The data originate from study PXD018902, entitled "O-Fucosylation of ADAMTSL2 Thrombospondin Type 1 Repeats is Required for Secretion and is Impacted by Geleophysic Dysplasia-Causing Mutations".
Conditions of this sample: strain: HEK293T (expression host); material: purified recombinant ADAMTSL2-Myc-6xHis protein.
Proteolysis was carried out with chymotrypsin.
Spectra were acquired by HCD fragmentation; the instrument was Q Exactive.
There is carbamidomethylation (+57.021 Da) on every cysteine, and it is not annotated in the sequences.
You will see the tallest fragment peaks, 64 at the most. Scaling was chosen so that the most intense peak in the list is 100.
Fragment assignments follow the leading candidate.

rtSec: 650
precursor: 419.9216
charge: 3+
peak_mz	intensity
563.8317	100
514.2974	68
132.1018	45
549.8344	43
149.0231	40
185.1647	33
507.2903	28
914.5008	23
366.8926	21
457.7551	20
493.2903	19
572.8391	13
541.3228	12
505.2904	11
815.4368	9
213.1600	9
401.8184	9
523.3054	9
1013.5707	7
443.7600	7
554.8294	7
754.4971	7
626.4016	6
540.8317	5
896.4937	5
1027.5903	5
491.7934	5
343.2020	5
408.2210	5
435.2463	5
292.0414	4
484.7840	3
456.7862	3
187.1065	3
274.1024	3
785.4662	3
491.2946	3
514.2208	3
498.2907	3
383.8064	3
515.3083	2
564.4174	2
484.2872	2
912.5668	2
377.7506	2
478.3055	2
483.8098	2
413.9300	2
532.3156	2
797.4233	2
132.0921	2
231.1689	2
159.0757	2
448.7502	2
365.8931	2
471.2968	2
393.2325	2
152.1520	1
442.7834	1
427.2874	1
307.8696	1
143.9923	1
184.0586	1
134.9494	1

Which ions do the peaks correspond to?
y1 = 132.1018, y2 = 231.1689, y9++ = 523.3054, y10++ = 572.8391, b2 = 213.1600, b5 = 626.4016, b6 = 754.4971, b6++ = 377.7506, b8 = 912.5668, b8++ = 456.7862, b9 = 1027.5903, b9++ = 514.2974, b10++ = 563.8317, b9-H2O++ = 505.2904, b10-H2O++ = 554.8294, a2 = 185.1647, SA internal = 159.0757, SAD internal = 274.1024

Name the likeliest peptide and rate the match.
IVERKKSADVL, probability 99%

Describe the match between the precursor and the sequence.
Calculation gives m/z 419.9224, hence an error of -1.8 ppm.

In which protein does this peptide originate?
ADAMTS-like protein 2 (Adamtsl2, Q7TSK7), residues 244 to 254.

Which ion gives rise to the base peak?
The annotation at m/z 563.8317 is b10++, which stands for the first 10 residues (IVERKKSADV), charge 2+.

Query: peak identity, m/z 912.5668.
The ion at m/z 912.5668 is b8, corresponding to the first 8 residues (IVERKKSA), charge 1+.